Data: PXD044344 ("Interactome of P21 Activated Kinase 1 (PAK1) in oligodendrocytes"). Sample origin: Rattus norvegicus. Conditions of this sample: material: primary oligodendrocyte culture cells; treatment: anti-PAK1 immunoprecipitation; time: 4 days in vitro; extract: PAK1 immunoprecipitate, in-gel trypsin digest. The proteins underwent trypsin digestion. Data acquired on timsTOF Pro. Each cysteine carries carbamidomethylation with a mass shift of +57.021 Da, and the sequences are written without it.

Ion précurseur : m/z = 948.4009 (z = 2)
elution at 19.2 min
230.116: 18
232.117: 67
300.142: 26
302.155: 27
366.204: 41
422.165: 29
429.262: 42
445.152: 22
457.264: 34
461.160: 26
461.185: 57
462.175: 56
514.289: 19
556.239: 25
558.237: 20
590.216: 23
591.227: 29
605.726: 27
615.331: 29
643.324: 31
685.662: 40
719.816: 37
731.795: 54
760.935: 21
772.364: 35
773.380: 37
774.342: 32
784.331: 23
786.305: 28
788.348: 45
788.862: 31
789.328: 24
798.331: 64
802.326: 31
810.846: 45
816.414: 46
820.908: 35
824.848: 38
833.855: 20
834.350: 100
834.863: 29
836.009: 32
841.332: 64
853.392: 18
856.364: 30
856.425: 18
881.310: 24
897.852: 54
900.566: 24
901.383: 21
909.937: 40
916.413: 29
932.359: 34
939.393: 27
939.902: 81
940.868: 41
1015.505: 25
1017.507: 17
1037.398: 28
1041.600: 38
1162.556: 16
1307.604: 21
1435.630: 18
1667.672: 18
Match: TLLEGEESRM(+15.99)SGECAPN 0.99
Chemical formula: C74H122N22O32S2 | Explained intensity: 33% | Bond coverage: 12 of 16 | Protein: Keratin, type II cytoskeletal 1 (KRT1, P04264) | Position in protein: 484-500 | Taxon: Homo sapiens | Stretches of unproven order: T1-L2, L3-E4, S11-G12, P16-N17
Marked peaks: 939.902 [precursor-NH3++], 841.332 [y15++], 798.331 [b14++], 461.185 [y4], 824.848 [b15-H2O++], 772.364 [b7], 457.264 [b4], 643.324 [b6], 615.331 [a6], 916.413 [precursor-CH4SO++], 1037.398 [y9], 939.393 [precursor-H2O++], 1015.505 [b9], 789.328 [b14-H2O++], 881.310 [y8], 590.216 [y5], 445.152 [int. EGEE], 833.855 [b15++], 514.289 [b5], 1435.630 [b13], 230.116 [y2], 1162.556 [b10]